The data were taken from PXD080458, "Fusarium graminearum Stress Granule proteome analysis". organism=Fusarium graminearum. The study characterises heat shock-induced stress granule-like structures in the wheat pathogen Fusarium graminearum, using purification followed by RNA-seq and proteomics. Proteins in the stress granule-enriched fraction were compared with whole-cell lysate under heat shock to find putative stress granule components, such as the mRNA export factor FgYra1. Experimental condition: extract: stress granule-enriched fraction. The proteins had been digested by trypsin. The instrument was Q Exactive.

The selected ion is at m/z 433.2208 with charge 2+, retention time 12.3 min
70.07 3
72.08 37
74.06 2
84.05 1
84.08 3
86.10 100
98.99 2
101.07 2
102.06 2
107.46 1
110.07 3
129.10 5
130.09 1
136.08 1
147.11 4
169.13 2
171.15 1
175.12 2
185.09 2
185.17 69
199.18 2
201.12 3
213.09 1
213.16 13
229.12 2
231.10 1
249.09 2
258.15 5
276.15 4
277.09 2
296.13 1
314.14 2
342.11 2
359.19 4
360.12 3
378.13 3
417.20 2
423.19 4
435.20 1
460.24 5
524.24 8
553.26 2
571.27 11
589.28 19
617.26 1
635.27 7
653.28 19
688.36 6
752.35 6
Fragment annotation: immonium V = 72.08, immonium T = 74.06, immonium E-H2O = 84.05, immonium K-NH3 = 84.08, immonium L/I = 86.10, immonium E = 102.06, y1-H2O = 129.10, y1-NH3 = 130.09, y1 = 147.11, a2 = 185.17, internal VE-CO = 201.12, internal ET-H2O = 213.09, b2 = 213.16, internal VE = 229.12, internal ET = 231.10, internal TM[+15.9949] = 249.09, y2-H2O = 258.15, y2 = 276.15, internal M[+15.9949]E = 277.09, y3-CH4SO = 359.19, internal ETM[+15.9949]-H2O = 360.12, internal ETM[+15.9949] = 378.13, y3 = 423.19, y4-CH4SO = 460.24, y4 = 524.24, y5-CH4SO = 589.28, y5-H2O = 635.27, y5 = 653.28, y6-CH4SO = 688.36, y6 = 752.35
ID: LVETM[+15.9949]EK, 0.99
PTMs: oxidation on M5; Chemical formula: C36H64N8O14S; Theoretical neutral mass: 864.4263 Da; Error: +0.9 ppm; Matched intensity: 88%; Bonds covered: 6 of 6; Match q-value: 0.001; Protein: NADH-ubiquinone oxidoreductase 29.9 kDa subunit (FUG_LOCUS511940, A0A2H3H8F2); Location: 207-213; Taxon: Gibberella zeae; Neutral mass: 864.427 Da; Residues the ladder does not order: none